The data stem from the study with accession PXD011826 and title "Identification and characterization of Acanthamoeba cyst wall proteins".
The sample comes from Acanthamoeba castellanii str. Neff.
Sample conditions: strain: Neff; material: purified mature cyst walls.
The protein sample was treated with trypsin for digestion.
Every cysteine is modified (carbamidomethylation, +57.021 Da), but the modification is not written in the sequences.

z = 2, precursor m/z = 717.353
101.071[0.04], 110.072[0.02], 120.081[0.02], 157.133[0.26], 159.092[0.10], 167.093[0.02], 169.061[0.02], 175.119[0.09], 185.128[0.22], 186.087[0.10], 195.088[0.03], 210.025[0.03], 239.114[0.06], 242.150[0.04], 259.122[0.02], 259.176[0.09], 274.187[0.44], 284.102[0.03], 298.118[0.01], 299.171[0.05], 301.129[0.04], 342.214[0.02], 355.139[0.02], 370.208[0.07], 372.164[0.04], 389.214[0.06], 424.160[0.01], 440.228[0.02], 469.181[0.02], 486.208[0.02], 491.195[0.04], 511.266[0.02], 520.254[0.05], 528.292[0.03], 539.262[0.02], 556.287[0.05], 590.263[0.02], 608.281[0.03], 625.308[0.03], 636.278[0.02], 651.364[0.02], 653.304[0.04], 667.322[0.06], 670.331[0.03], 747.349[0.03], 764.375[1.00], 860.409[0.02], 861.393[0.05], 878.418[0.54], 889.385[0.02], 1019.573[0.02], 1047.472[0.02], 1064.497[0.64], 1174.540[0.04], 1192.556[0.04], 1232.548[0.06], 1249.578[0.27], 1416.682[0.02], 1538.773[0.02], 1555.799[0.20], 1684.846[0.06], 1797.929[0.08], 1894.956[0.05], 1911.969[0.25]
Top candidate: ALGQWNPFMDVR
Estimated confidence: 0.99
Elemental formula: C65H96N18O17S
Calculated mass: 1432.6922 Da
Share of listed intensity explained: 79%
Cleavages seen: 10 of 11
Taxon: Acanthamoeba castellanii
Specificity: one end was not made by the enzyme
Order not shown by the fragments: A1-L2
Ion assignments:
764.38,y6
1064.50,y8
878.42,y7
274.19,y2
1249.58,y10
157.13,a2
185.13,b2
186.09,int GQ
159.09,W immonium
175.12,y1
370.21,b4
1232.55,y10-NH3
389.21,y3
667.32,y5
861.39,y7-NH3
299.17,int LGQ
556.29,b5
520.25,y4
101.07,Q immonium
491.20,int PFMD
301.13,int WN
1174.54,y9-H2O
242.15,b3
372.16,int GQW
653.30,b6-NH3
1192.56,y9
670.33,b6
528.29,a5
747.35,y6-NH3
1047.47,y8-NH3
590.26,int PFMDV
342.21,a4
486.21,int GQWN
860.41,y7-H2O
539.26,b5-NH3
120.08,F immonium